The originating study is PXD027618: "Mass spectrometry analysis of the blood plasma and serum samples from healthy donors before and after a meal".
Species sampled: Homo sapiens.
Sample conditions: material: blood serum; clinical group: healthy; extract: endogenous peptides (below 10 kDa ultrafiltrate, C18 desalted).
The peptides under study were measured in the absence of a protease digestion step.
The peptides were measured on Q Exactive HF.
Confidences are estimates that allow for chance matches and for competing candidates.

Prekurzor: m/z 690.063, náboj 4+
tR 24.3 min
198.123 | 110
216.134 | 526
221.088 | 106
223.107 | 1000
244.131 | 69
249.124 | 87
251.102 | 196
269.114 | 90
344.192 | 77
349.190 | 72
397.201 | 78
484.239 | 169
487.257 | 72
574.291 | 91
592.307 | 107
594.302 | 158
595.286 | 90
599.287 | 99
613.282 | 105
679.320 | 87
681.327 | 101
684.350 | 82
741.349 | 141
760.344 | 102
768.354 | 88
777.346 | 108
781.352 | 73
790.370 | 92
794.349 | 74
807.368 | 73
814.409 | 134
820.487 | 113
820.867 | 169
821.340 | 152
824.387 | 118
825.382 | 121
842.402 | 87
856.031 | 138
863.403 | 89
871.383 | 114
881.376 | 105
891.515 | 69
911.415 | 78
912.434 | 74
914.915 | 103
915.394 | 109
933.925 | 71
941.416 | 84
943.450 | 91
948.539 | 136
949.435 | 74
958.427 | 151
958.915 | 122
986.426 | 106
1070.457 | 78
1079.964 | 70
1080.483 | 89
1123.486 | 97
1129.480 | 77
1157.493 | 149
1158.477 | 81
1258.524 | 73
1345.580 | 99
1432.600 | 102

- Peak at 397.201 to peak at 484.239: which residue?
  Gap: 87.038 | Match: serine (S) | Residue mass: 87.032

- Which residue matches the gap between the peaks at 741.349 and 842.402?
  Gap of 101.053 observed, consistent with residue mass 101.048 for threonine (T).

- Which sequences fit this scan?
  SYSKQFTSSTSYNRGDSTFESKSY
Chance of being right: 99%

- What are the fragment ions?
  - 269.114: y2 +SY
- 397.201: y3 +K
- 484.239: y4 +S
- 613.282: y5 +E
- 760.344: y6 +F
- 777.346: y13^2
- 820.867: y14^2 +S
- 871.383: y15^2 +T
- 914.915: y16^2 +S
- 958.427: y17^2 +S
- 807.368: y21^3
- 251.102: b2 +SY
- 741.349: b6
- 842.402: b7 +T
- 768.354: y13-H2O^2
- 824.387: b7-H2O
- 825.382: b7-NH3
- 911.415: b8-H2O
- 223.107: a2
- 814.409: a7
- 344.192: internal SKQ

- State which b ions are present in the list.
  b2, b6 and b7.

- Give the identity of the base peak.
  m/z: 223.107 | Ion: a2 | Description: the first 2 residues (SY), charge 1+, minus CO

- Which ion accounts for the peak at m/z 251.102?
  The identity of the m/z 251.102 peak is b2: the first 2 residues (SY), charge 1+.

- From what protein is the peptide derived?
  Fibrinogen alpha chain (FGA, P02671), residues 578 to 601.